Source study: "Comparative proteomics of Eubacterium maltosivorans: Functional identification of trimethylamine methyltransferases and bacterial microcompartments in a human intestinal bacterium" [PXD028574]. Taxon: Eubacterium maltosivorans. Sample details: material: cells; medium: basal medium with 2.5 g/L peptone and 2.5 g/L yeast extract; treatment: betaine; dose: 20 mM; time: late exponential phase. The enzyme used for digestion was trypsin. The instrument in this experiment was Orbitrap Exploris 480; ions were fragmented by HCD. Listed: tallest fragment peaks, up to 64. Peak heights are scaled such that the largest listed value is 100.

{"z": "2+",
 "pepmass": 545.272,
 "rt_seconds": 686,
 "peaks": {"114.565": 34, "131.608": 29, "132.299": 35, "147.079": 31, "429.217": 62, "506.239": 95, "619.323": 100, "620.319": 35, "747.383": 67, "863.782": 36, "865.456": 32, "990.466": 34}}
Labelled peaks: 506.239 = y4+, 619.323 = y5+, 747.383 = y6+, 990.466 = y8+, 429.217 = y7-H2O++
Putative IDs: {"VDQQLMAER": "99%"}
Modified residues: none
Molecular formula: C44H76N14O16S
Calculated mass: 1088.5284 Da
Species: Eubacterium maltosivorans
Residues whose order the peaks leave open: D2-Q3, M6-R9